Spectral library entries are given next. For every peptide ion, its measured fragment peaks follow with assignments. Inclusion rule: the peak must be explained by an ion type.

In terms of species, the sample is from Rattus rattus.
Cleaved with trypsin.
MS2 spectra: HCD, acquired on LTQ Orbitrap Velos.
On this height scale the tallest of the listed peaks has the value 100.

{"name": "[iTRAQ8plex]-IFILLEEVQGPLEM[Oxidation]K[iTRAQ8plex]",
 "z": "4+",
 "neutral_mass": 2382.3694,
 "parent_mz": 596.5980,
 "mz_array": [102.055, 305.209, 340.190, 372.177, 390.298, 418.294, 451.316, 469.270, 469.764, 534.354, 537.372, 565.362, 598.356, 599.352, 650.455, 663.393, 678.446, 709.389, 727.392, 791.530, 840.477, 904.609, 930.548, 937.526, 994.542, 1162.693],
 "intensity_array": [17, 14, 7, 11, 9, 65, 61, 13, 7, 26, 11, 100, 18, 6, 12, 16, 97, 8, 15, 59, 8, 16, 11, 7, 10, 8],
 "label": ["Imm-E", "whole tag", "internal PLE", "internal LEE", "a1", "b1", "y1", "y5^2+", "y5^2+ iso1", "y2-CH4SO", "a2", "b2", "y2", "y2 iso1", "a3", "y3-CH4SO", "b3", "y3-H2O", "y3", "b4", "y4", "b5", "y6-CH4SO", "y5", "y6", "b7"]}
Match confidence: 99%

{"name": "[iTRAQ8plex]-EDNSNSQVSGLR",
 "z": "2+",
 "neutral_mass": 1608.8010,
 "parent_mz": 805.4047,
 "mz_array": [101.071, 102.055, 112.087, 158.093, 175.119, 271.104, 271.177, 289.114, 328.198, 330.142, 345.225, 415.230, 432.257, 434.253, 531.324, 549.281, 663.322],
 "intensity_array": [16, 9, 19, 52, 100, 13, 15, 12, 12, 9, 11, 12, 22, 35, 9, 31, 16],
 "label": ["Imm-Q", "Imm-E", "Imm-R-NH3", "y1-NH3", "y1", "internal SNS-H2O", "y2-NH3", "internal SNS", "y3-NH3", "internal NSQ", "y3", "y4-NH3", "y4", "b1", "y5", "b2", "b3"]}
Match confidence: 99%

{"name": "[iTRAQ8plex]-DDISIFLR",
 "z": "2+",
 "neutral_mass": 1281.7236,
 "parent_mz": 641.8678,
 "mz_array": [112.087, 158.092, 175.119, 201.124, 233.165, 261.160, 271.177, 288.203, 298.140, 316.151, 348.192, 418.245, 420.237, 435.271, 535.263, 548.356, 632.863, 635.387, 636.383, 648.348, 707.384, 717.369, 730.461, 735.380, 748.472, 820.469, 830.454, 846.475, 848.465, 863.499, 967.535, 995.532],
 "intensity_array": [5, 14, 86, 8, 18, 15, 21, 11, 5, 5, 7, 25, 55, 14, 83, 9, 6, 24, 9, 22, 5, 41, 6, 47, 100, 9, 18, 7, 23, 55, 4, 12],
 "label": ["Imm-R-NH3", "y1-NH3", "y1", "internal IS", "internal IF-CO", "internal IF", "y2-NH3", "y2", "internal DIS-H2O", "internal DIS", "internal SIF", "y3-NH3", "b1", "y3", "b2", "y4", "precursor-H2O^2+", "y5", "y5 iso1", "b3", "a4", "b4-H2O", "y6-H2O", "b4", "y6", "a5", "b5-H2O", "y7-NH3", "b5", "y7", "a6", "b6"]}
Match confidence: 99%